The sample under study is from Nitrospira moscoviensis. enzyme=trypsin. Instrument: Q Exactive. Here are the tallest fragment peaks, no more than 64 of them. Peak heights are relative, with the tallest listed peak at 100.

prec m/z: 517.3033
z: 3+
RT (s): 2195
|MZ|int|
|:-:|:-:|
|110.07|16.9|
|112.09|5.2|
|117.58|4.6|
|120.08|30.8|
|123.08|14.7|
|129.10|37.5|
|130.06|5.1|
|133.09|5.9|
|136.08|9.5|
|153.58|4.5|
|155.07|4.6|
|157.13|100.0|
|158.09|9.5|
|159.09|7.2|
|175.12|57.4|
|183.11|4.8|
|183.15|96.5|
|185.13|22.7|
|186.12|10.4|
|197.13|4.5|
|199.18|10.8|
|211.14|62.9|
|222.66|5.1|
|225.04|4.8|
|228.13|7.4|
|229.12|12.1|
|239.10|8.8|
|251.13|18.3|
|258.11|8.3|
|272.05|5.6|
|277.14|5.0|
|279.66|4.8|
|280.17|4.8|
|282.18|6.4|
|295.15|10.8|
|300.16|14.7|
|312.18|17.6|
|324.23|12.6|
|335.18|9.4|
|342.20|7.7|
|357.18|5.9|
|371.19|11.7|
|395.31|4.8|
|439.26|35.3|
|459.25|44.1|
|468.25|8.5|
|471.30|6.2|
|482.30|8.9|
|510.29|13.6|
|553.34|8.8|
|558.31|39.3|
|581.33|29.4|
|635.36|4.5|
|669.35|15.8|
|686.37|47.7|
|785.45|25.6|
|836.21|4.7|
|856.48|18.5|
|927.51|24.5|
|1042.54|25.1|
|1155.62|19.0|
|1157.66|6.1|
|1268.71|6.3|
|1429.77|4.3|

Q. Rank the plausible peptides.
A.
1. ALPLLDAAVQVFHR: secure, 99%

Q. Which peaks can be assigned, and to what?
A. 110.07 Imm-H, 112.09 Imm-R-17, 120.08 Imm-F, 157.13 a2, 158.09 y1-17, 175.12 y1, 183.15 int(LP-28), 185.13 b2, 211.14 int(LP), 228.13 int(VQ), 229.12 int(LD), 258.11 int(DAA), 279.66 y4^2, 282.18 b3, 295.15 y2-17, 300.16 int(LDA), 312.18 y2, 324.23 int(LPL), 335.18 y5-17^2, 342.20 int(LLD), 357.18 int(DAAV), 371.19 int(LDAA), 439.26 int(PLLD), 459.25 y3, 510.29 int(PLLDA), 558.31 y4, 581.33 int(PLLDAA), 669.35 y5-17, 686.37 y5, 785.45 y6, 856.48 y7, 927.51 y8, 1042.54 y9, 1155.62 y10, 1268.71 y11